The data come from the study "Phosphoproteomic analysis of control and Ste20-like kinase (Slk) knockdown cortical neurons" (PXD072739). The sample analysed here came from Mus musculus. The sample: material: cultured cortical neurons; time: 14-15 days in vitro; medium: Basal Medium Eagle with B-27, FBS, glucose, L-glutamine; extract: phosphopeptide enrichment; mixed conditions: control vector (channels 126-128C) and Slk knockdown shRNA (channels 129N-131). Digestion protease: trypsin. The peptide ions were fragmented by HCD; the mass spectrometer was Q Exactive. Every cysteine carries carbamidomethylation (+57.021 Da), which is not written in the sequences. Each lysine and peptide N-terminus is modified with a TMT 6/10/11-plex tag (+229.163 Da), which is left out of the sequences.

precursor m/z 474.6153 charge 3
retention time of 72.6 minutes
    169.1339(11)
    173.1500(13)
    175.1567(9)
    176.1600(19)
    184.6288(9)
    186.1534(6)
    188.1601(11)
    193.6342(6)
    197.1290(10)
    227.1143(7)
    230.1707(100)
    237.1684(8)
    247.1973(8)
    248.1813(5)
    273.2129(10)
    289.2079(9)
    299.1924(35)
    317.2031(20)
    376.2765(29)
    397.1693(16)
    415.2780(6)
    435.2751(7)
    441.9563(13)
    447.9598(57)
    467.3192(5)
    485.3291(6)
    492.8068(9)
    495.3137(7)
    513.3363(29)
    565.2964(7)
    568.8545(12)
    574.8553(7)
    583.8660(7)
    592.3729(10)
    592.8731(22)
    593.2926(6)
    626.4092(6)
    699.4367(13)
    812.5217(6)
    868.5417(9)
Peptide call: S(+79.97)PVISRPK, high
Elemental formula: C55[13C]8H111N14[15N]2O18P; Precursor mass error: +2.2 ppm; Intensity explained: 41%; Bond coverage: 4 of 7; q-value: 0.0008; Protein: Protein enabled homolog (Enah, Q03173); Residues: 740-747; Organism: Mus musculus
Annotation:
ion	m/z
intact tag	230.1707
y1	376.2765
y7(2+)	513.3363
b1	397.1693
prec-H3PO4(3+)	441.9563
y4-NH3	699.4367
y2(2+)	237.1684
b3-H3PO4	495.3137
a3	565.2964
b3	593.2926
y5-NH3	812.5217
y5(2+)	415.2780